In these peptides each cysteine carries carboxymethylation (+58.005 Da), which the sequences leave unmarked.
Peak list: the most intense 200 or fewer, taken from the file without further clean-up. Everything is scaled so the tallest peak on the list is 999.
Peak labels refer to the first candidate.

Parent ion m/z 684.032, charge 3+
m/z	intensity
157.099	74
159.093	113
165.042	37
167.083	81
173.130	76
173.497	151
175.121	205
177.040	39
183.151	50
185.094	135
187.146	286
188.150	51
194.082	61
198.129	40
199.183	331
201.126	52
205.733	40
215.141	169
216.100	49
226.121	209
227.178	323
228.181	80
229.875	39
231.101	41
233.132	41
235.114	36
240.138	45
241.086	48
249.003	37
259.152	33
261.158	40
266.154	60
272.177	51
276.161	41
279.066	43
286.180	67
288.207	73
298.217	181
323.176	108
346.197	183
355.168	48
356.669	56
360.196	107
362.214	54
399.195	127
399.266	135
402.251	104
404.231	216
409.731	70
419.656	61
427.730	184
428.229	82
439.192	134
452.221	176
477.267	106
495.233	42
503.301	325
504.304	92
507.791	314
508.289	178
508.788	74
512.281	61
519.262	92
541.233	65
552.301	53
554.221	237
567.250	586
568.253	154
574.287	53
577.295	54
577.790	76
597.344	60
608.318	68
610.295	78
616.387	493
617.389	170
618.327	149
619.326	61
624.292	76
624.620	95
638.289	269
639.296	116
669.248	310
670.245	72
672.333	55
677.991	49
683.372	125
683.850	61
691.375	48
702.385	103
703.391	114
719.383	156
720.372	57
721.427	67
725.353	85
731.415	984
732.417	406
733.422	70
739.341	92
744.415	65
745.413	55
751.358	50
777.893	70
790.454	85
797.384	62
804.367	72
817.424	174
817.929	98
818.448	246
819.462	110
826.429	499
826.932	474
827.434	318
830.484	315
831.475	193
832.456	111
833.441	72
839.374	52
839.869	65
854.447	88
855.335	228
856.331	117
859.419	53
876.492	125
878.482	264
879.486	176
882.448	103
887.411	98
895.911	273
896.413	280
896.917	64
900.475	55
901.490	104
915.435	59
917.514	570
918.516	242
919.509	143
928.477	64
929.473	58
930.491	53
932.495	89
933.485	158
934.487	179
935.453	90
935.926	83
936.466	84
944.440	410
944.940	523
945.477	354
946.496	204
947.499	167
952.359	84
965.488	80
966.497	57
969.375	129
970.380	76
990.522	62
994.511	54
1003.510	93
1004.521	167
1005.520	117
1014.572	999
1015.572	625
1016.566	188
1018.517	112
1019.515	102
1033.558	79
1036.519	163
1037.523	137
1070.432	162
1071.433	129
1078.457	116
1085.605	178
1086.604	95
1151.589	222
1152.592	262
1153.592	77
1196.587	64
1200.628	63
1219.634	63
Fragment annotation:
| m/z | ion |
|---|---|
| 1014.572 | y(9) |
| 731.415 | y(6) |
| 1015.572 | y(9) iso1 |
| 567.250 | int PPQED |
| 917.514 | y(8) |
| 826.429 | y(15)²⁺ |
| 616.387 | y(5) |
| 826.932 | y(15)²⁺ iso1 |
| 732.417 | y(6) iso1 |
| 199.183 | a(2) |
| 503.301 | y(4) |
| 227.178 | b(2) |
| 827.434 | y(15)²⁺ iso2 |
| 830.484 | y(7) |
| 507.791 | y(9)²⁺ |
| 638.289 | int PPQEDA |
| 918.516 | y(8) iso1 |
| 175.121 | y(1) |
| 298.217 | b(3) |
| 508.289 | y(9)²⁺ iso1 |
| 1085.605 | y(10) |
| 452.221 | int PPQE |
| 817.424 | y(15)-H2O²⁺ |
| 617.389 | y(5) iso1 |
| 568.253 | int PPQED iso1 |
| 399.266 | b(4) |
| 399.195 | int PSVD |
| 639.296 | int PPQEDA iso1 |
| 1018.517 | b(10)-H2O |
| 832.456 | b(8)-H2O |
| 323.176 | int PPQ |
| 402.251 | y(3) |
| 1019.515 | b(10)-H2O iso1 |
| 817.929 | y(15)-H2O²⁺ iso1 |
| 1086.604 | y(10) iso1 |
| 504.304 | y(4) iso1 |
| 228.181 | b(2) iso1 |
| 508.788 | y(9)²⁺ iso2 |
| 288.207 | y(2) |
| 833.441 | b(8)-NH3 |
| 777.893 | y(14)²⁺ |
| 733.422 | y(6) iso2 |
| 286.180 | int LAT |
| 721.427 | b(7) |
| 541.233 | int PQEDA |
| 1200.628 | y(11) |
| 512.281 | int PSVDI |
| 720.372 | y(13)-H2O²⁺ |
| 900.475 | y(8)-NH3 |
| 355.168 | int PQE |
Sequence: ILATPPQEDAPSVDITNIR [99%]
Modifications: none
Molecular formula: C89H148N24O31
Calculated mass: 2049.0742 Da
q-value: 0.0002
Likely interfering peptide: RPTELFSNPQFIVDGATR (3+, m/z 683.36): y(4) 404.231, y(5) 519.262, b(5) 597.344, y(6) 618.327, b(6) 744.415, y(8) 878.482

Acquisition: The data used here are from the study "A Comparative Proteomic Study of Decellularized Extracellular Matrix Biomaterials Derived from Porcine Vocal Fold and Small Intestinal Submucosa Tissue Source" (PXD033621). Sample from Sus scrofa. The sample: material: small intestinal submucosa; treatment: decellularized (commercial). Digest: trypsin. The experiment used Orbitrap Fusion as its mass spectrometer.